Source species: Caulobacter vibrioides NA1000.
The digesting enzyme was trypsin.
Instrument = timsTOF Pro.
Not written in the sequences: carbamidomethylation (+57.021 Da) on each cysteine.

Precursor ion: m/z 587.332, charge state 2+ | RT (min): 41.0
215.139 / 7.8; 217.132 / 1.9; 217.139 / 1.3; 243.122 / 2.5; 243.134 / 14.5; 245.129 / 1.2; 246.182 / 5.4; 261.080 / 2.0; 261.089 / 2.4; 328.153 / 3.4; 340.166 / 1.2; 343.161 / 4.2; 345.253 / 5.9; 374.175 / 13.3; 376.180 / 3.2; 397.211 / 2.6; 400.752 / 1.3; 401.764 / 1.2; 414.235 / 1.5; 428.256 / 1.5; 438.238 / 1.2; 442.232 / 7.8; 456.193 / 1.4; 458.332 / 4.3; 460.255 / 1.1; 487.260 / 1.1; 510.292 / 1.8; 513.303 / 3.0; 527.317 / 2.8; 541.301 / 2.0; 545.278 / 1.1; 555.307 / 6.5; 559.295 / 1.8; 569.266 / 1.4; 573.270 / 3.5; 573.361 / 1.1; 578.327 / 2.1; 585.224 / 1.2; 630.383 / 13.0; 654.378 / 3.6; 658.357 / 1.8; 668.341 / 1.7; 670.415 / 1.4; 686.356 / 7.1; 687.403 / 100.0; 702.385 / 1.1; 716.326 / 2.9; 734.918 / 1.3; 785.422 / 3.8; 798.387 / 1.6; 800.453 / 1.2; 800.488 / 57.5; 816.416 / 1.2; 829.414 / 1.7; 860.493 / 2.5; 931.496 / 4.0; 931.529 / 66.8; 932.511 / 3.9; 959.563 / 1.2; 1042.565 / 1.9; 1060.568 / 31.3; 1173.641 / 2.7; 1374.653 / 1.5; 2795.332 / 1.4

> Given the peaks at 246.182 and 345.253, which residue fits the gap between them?
The interval measures 99.071 and matches valine (V), residue mass 99.068.

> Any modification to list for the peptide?
Nope.

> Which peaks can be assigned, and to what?
y7: 687.403
y9: 931.529
y8: 800.488
y10: 1060.568
b2: 243.134
b3: 374.175
y6: 630.383
a2: 215.139
y3: 345.253
y2: 246.182
y4: 458.332
internal LGGD: 343.161
b7: 716.326
internal EM: 261.089
precursor-H2O²⁺: 578.327
y10-H2O: 1042.565
b8: 829.414
y8²⁺: 400.752
y5: 573.361
b4: 487.260

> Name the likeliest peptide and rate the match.
IEMLGGDLVVK, almost certain

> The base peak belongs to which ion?
m/z 687.403 is due to y7, that is, the last 7 residues (GGDLVVK), charge 1+.

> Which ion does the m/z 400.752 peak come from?
The ion observed at m/z 400.752 is y8²⁺. It represents the last 8 residues (LGGDLVVK), charge 2+.